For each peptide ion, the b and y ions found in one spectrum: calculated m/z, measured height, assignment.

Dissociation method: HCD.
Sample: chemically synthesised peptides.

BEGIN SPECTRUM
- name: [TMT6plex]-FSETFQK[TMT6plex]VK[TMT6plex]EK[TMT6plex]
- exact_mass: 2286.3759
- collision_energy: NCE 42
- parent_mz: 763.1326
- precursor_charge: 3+
"mz","Intensity","Annotation"
"376.276","100","y1+"
"377.239","50","b1+"
"464.271","25","b2+"
"481.326","4","y4++"
"505.318","32","y2+"
"593.313","48","b3+"
"663.877","10","b7++"
"694.361","30","b4+"
"797.518","6","y7++"
"841.429","17","b5+"
"848.042","8","y8++"
"862.576","27","y3+"
"956.080","12","y10++"
"961.645","22","y4+"
"969.488","21","b6+"
"1326.746","11","b7+"
END SPECTRUM

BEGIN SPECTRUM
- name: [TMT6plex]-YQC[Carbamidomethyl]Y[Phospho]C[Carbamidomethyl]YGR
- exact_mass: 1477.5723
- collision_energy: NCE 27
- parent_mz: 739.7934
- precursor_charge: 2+
"mz","Intensity","Annotation"
"175.119","90","y1+"
"232.140","48","y2+"
"393.234","100","b1+"
"395.204","16","y3+"
"521.292","54","b2+"
"555.234","12","y4+"
"681.323","19","b3+"
"798.264","12","y5+"
"924.352","24","b4+"
"1084.383","29","b5+"
"1086.353","14","y7+"
"1247.446","32","b6+"
"1304.468","38","b7+"
END SPECTRUM

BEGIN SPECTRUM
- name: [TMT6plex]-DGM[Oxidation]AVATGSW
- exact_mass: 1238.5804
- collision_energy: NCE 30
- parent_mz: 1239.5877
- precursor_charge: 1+
"mz","Intensity","Annotation"
"205.097","2","y1+"
"292.129","2","y2+"
"345.197","43","b1+"
"402.219","12","b2+"
"450.198","3","y4+"
"521.235","4","y5+"
"549.254","26","b3+"
"620.291","49","b4+"
"719.360","100","b5+"
"790.397","64","b6+"
"891.444","40","b7+"
"895.398","2","y9+"
"948.466","18","b8+"
"1035.498","29","b9+"
END SPECTRUM

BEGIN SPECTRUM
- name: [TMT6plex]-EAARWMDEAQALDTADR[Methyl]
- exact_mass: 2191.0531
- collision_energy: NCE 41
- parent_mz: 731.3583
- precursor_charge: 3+
"mz","Intensity","Annotation"
"189.135","100","y1+"
"304.162","4","y2+"
"329.198","20","b4++"
"359.213","14","b1+"
"375.199","5","y3+"
"422.237","2","b5++"
"430.250","12","b2+"
"476.246","59","y4+"
"487.749","4","y9++"
"501.287","13","b3+"
"545.271","49","b7++"
"591.273","14","y5+"
"609.784","19","y11++"
"645.311","17","b9++"
"657.388","3","b4+"
"704.357","11","y6+"
"709.340","35","b10++"
"744.859","20","b11++"
"775.394","15","y7+"
"801.401","3","b12++"
"858.914","13","b13++"
"903.453","6","y8+"
"917.431","3","y16++"
"974.490","8","y9+"
"1089.535","4","b7+"
"1103.533","10","y10+"
"1218.578","8","b8+"
"1289.615","2","b9+"
"1535.679","3","y13+"
END SPECTRUM

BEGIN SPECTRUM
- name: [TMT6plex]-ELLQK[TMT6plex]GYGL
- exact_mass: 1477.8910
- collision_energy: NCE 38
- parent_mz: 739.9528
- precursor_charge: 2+
"mz","Intensity","Annotation"
"189.123","2","y2+"
"352.187","1","y3+"
"359.213","100","b1+"
"472.297","58","b2+"
"535.852","31","b5++"
"564.363","30","b6++"
"585.381","40","b3+"
"645.895","25","b7++"
"674.405","16","b8++"
"713.440","29","b4+"
"766.466","22","y5+"
"894.525","15","y6+"
"1007.609","14","y7+"
"1120.693","12","y8+"
END SPECTRUM

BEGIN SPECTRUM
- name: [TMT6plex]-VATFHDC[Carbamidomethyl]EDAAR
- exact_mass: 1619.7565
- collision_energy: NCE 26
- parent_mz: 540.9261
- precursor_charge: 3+
"mz","Intensity","Annotation"
"175.119","23","y1+"
"317.193","39","y3+"
"393.229","45","b5++"
"432.220","10","y4+"
"450.742","85","b6++"
"487.193","53","y8++"
"501.323","14","b3+"
"530.758","14","b7++"
"561.263","11","y5+"
"595.279","14","b8++"
"648.392","88","b4+"
"652.793","66","b9++"
"688.311","34","b10++"
"721.293","58","y6+"
"723.830","14","b11++"
"836.320","100","y7+"
END SPECTRUM

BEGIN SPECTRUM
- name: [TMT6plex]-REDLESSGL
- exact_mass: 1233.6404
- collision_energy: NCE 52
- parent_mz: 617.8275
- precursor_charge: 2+
"mz","Intensity","Annotation"
"132.102","100","y1+"
"189.123","62","y2+"
"276.155","4","y3+"
"372.216","15","b4++"
"386.271","27","b1+"
"436.737","23","b5++"
"515.314","15","b2+"
"630.341","62","b3+"
"743.425","8","b4+"
"872.468","4","b5+"
END SPECTRUM

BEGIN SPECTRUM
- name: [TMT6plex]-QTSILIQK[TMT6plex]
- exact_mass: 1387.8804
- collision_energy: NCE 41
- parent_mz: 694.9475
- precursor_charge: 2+
"mz","Intensity","Annotation"
"358.229","81","b1+"
"376.276","63","y1+"
"459.276","39","b2+"
"504.334","61","y2+"
"546.308","100","b3+"
"617.418","42","y3+"
"659.393","87","b4+"
"730.502","35","y4+"
"772.477","83","b5+"
"843.586","7","y5+"
"885.561","27","b6+"
"930.619","11","y6+"
"1013.619","9","b7+"
"1031.666","17","y7+"
END SPECTRUM

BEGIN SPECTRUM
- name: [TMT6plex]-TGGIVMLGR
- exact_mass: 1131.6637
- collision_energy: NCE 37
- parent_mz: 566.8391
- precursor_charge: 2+
"mz","Intensity","Annotation"
"175.119","54","y1+"
"232.140","10","y2+"
"331.218","17","b1+"
"345.224","8","y3+"
"373.223","1","y7++"
"388.239","6","b2+"
"445.261","19","b3+"
"476.265","9","y4+"
"558.345","76","b4+"
"575.333","11","y5+"
"657.413","100","b5+"
"688.417","4","y6+"
"745.439","8","y7+"
"788.454","74","b6+"
"802.460","37","y8+"
"901.538","15","b7+"
"958.559","20","b8+"
END SPECTRUM

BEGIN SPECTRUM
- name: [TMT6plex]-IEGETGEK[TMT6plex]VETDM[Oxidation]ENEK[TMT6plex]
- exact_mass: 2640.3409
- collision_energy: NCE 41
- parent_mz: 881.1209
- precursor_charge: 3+
"mz","Intensity","Annotation"
"343.254","89","b1+"
"376.276","100","y1+"
"472.297","72","b2+"
"505.318","36","y2+"
"529.318","25","b3+"
"619.361","52","y3+"
"651.869","46","b8++"
"658.361","55","b4+"
"701.403","26","b9++"
"748.404","31","y4+"
"759.409","25","b5+"
"765.924","27","b10++"
"816.430","31","b6+"
"848.945","2","y10++"
"873.962","51","b12++"
"945.473","47","b7+"
"947.479","6","b13++"
END SPECTRUM